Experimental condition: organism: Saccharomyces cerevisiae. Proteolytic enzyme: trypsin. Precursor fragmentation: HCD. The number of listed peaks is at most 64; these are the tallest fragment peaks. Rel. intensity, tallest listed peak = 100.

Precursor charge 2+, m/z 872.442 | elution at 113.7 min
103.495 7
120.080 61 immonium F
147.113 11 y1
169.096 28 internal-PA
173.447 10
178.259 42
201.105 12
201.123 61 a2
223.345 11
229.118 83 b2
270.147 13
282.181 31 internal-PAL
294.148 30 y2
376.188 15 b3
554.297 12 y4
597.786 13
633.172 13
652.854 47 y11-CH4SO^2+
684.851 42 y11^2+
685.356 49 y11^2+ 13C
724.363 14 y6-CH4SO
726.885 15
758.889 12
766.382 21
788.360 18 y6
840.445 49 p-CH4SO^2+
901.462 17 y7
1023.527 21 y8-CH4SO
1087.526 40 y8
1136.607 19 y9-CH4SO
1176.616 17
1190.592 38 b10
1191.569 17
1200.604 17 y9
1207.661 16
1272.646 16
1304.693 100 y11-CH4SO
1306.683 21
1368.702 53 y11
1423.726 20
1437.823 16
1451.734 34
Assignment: DLFPALWIPDLFM[Oxidation]K plus a sodium ion in place of a proton (+21.982 Da), site not determined - 0.90
Measured neutral mass: 1742.869 Da